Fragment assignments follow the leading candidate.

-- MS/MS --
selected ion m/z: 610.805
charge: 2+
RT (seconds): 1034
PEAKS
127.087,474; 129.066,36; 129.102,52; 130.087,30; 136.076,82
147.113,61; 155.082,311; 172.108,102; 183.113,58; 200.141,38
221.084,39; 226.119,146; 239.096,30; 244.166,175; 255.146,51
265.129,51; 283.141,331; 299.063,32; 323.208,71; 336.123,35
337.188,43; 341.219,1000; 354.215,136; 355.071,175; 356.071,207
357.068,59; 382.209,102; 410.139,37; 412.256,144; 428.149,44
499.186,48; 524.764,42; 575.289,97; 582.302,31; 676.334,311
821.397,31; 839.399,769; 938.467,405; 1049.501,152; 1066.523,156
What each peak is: y1 (147.11) | y2 (244.17) | y3 (341.22) | y4 (412.26) | y5 (575.29) | y6 (676.33) | y7 (839.40) | y8 (938.47) | y9 (1066.52) | b2 (155.08) | b3 (283.14) | b4 (382.21) | y1-H2O (129.10) | y1-NH3 (130.09) | y3-H2O (323.21) | y9-NH3 (1049.50) | y9-H2O(2+) (524.76) | b3-H2O (265.13) | a2 (127.09) | a3 (255.15) | a4 (354.22) | PQ internal (226.12) | TM(+31.99)A internal (336.12) | YTM(+31.99)-H2O internal (410.14) | YTM(+31.99) internal (428.15) | YTM(+31.99)A internal (499.19) | immonium Y (136.08)
Best match: GPQVYTM(+31.99)APPK (0.90)
Chemical formula: C54H85N13O17S; Share of listed intensity explained: 86%; Bond coverage: 9 of 10; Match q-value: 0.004; Precursor neutral mass: 1219.595 Da; Residues the ladder does not order: G1-P2

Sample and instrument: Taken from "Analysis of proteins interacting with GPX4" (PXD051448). Organism(s): Homo sapiens. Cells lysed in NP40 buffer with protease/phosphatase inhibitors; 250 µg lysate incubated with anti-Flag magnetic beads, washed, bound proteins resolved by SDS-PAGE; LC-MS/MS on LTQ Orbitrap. Experimental condition: strain: HEK293T; material: cell lysate; genotype: overexpression of Flag-GPX4; extract: anti-Flag immunoprecipitation. The proteins were cleaved with trypsin. Setup: LTQ Orbitrap, HCD.